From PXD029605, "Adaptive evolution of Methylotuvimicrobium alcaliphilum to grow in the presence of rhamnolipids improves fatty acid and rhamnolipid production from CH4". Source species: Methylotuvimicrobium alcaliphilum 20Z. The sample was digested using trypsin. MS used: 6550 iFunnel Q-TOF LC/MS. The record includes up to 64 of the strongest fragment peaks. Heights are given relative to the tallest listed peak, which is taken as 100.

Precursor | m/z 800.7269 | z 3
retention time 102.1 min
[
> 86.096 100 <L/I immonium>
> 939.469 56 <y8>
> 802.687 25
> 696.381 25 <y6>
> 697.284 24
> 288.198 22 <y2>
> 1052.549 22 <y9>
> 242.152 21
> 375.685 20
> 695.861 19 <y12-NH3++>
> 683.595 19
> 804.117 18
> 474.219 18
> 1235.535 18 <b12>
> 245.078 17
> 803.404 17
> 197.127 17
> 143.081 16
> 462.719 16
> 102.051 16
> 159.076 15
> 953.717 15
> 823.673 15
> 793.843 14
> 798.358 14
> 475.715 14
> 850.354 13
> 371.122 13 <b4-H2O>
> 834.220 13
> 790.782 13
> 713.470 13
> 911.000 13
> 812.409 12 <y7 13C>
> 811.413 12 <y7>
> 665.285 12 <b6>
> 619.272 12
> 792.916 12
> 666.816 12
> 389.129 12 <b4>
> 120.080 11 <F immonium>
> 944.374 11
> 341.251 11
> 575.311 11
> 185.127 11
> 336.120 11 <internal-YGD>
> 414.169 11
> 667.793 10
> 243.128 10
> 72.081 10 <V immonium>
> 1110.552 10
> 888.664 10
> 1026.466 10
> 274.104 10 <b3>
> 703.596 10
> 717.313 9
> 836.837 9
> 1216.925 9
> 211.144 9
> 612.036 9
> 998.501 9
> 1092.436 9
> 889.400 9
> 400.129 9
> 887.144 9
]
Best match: SGEDIYGDGVLEILQDGFGFLR (very likely, 90%)
Molecular formula: C108H162N26O36
Monoisotopic mass: 2399.1645 Da
Precursor error: -2.3 ppm
Share of listed intensity explained: 36%
Bonds covered: 9 of 21
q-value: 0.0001
Protein match: Transcription termination factor Rho (rho, G4T0L4)
Position in protein: 45-66
Measured neutral mass: 2399.159 Da
Order not fixed by the main ion series: S1-E3, I5-Y6, G7-E12, G17-F20, L21-R22